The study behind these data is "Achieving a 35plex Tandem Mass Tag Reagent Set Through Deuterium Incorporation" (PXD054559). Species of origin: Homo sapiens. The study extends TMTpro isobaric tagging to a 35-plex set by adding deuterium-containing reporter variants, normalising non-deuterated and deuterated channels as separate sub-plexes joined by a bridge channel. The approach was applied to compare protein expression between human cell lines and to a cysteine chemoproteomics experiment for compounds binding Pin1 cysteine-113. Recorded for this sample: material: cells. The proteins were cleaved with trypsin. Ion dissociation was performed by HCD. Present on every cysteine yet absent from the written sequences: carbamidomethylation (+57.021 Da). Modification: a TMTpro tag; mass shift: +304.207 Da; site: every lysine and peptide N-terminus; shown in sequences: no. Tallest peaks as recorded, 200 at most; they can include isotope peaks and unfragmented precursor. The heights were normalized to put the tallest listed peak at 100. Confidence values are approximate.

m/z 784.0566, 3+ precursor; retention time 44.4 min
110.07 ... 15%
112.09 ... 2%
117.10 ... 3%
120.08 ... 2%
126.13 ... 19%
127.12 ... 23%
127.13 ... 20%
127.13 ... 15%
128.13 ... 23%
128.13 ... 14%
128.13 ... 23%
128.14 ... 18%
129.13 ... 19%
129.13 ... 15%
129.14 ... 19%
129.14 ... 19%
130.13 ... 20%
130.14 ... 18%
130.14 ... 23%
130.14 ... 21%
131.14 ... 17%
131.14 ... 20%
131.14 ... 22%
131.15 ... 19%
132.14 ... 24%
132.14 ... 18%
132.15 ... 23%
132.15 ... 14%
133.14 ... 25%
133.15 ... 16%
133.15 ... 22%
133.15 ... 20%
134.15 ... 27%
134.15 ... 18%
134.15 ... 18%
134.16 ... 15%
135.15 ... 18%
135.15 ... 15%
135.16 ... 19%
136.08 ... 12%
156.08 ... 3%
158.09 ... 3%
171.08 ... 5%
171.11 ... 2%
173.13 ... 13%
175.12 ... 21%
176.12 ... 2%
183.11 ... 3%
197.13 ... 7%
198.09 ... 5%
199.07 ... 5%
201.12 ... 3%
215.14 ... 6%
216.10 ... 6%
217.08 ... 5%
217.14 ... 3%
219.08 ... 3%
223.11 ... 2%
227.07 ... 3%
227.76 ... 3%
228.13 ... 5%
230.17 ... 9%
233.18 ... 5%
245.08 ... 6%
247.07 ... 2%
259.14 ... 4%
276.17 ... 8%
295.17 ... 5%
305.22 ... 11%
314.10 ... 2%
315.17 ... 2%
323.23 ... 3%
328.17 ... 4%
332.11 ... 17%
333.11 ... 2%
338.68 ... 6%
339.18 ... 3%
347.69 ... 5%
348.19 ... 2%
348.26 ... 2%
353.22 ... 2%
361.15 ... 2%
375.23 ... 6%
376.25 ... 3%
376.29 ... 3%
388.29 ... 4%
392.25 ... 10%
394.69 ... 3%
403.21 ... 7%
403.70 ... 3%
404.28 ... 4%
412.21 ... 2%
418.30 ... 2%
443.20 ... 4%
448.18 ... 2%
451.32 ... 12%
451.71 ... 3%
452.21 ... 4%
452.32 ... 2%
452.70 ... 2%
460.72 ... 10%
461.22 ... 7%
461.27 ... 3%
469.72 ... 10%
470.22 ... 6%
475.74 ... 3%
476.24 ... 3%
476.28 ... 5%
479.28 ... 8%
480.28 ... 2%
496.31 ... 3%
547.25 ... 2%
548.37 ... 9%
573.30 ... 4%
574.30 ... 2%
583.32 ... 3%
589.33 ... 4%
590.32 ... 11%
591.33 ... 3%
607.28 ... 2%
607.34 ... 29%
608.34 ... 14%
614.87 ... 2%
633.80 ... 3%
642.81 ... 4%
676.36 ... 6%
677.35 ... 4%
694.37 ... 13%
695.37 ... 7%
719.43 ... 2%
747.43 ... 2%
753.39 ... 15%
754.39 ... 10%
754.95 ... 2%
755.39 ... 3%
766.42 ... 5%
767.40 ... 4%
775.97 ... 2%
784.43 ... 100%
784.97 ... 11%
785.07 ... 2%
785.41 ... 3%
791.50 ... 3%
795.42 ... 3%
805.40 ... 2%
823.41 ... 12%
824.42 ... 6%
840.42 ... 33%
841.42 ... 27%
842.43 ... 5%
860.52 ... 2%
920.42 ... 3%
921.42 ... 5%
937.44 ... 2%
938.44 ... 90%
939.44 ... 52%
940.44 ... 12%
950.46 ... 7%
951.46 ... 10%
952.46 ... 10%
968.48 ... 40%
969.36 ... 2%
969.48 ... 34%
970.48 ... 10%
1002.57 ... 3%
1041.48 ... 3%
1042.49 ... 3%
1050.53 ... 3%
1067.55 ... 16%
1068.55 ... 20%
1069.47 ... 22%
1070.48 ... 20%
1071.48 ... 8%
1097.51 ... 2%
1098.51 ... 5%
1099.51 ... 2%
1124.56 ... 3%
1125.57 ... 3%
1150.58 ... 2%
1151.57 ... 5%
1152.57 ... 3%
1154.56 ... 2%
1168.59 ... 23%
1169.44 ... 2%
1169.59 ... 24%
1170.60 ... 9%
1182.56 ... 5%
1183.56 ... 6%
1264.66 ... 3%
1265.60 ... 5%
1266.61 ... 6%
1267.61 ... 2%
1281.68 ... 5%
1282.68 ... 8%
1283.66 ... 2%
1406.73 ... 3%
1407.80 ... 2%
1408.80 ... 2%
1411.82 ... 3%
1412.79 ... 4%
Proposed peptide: SSQSEDMLTVQSYNTVTR 99%
Modifications: only the fixed ones
Calculated mass: 2349.1443 Da
Precursor mass error: +1.6 ppm
Bond coverage: 17 of 17
Taxon: Homo sapiens
Explained peaks: 175.12 y1, 276.17 y2, 375.23 y3, 476.28 y4, 590.32 y5, 753.39 y6, 840.42 y7, 968.48 y8, 1067.55 y9, 1168.59 y10, 1281.68 y11, 392.25 b1, 479.28 b2, 607.34 b3, 694.37 b4, 823.41 b5, 938.44 b6, 1069.47 b7, 1182.56 b8, 158.09 y1-NH3, 259.14 y2-NH3, 573.30 y5-NH3, 950.46 y8-H2O, 951.46 y8-NH3, 475.74 y8-H2O^2+, 1050.53 y9-NH3, 1150.58 y10-H2O, 1151.57 y10-NH3, 1264.66 y11-NH3, 461.27 b2-H2O, 589.33 b3-H2O, 676.36 b4-H2O, 805.40 b5-H2O, 920.42 b6-H2O, 1265.60 b9-H2O, 795.42 a5, 1041.48 a7, 1154.56 a8, 173.13 internal TV-CO, 183.11 internal TV-H2O, 197.13 internal LT-H2O, 198.09 internal SQ-H2O, 199.07 internal SE-H2O, 201.12 internal TV, 215.14 internal LT, 216.10 internal SQ, 217.08 internal SE, 219.08 internal DM-CO, 227.07 internal ED-H2O, 228.13 internal VQ, 245.08 internal ED, 247.07 internal DM, 314.10 internal SED-H2O, 315.17 internal VQS, 332.11 internal SED, 112.09 imm(R-NH3), 136.08 imm(Y), 305.22 whole tag, 126.13 reporter, 127.12 reporter, 127.13 reporter, 127.13 reporter, 128.13 reporter, 128.13 reporter, 128.13 reporter, 128.14 reporter, 129.13 reporter, 129.13 reporter, 129.14 reporter, 129.14 reporter, 130.13 reporter, 130.14 reporter, 130.14 reporter, 130.14 reporter, 131.14 reporter, 131.14 reporter, 131.14 reporter, 131.15 reporter, 132.14 reporter, 132.14 reporter, 132.15 reporter, 132.15 reporter, 133.14 reporter, 133.15 reporter, 133.15 reporter, 133.15 reporter, 134.15 reporter, 134.15 reporter, 134.15 reporter, 134.16 reporter, 135.15 reporter, 135.15 reporter, 135.16 reporter, 176.12 y1 13C, 333.11 internal SED 13C, 476.24 y8-H2O^2+ 13C, 480.28 b2 13C, 574.30 y5-NH3 13C, 591.33 y5 13C, 608.34 b3 13C, 695.37 b4 13C, 754.39 y6 13C, 755.39 y6 13C2, 824.42 b5 13C, 841.42 y7 13C, 842.43 y7 13C2, 939.44 b6 13C, 940.44 b6 13C2, 952.46 y8-NH3 13C, 969.48 y8 13C, 970.48 y8 13C2, 1042.49 a7 13C, 1068.55 y9 13C, 1169.59 y10 13C, 1170.60 y10 13C2, 1183.56 b8 13C, 1266.61 b9-H2O 13C, 1267.61 b9-H2O 13C2, 1282.68 y11 13C